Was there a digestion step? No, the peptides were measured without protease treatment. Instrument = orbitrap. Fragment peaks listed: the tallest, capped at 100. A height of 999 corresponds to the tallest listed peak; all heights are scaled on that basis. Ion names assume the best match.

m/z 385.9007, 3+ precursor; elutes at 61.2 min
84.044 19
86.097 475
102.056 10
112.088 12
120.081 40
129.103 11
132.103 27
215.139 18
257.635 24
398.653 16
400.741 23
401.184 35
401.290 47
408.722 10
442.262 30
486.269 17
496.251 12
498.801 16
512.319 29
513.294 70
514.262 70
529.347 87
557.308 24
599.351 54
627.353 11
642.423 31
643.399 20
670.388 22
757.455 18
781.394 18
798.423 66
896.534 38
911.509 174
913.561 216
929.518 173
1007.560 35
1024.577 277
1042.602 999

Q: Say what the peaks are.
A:
Imm-E-H2O	84.044
Imm-L/I	86.097
Imm-E	102.056
Imm-R-NH3	112.088
y1	132.103
a2	215.139
b4 2+	257.635
y3	401.290
a4	486.269
b4-H2O	496.251
y4-NH3	512.319
y8-NH3 2+	513.294
b4	514.262
y4	529.347
a5	599.351
b5	627.353
y5	642.423
y6	757.455
y7-NH3	896.534
b7	911.509
y7	913.561
b8-NH3	1007.560
b8	1024.577
y8	1042.602

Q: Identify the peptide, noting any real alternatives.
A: LERDLQRLI (confidence 0.99)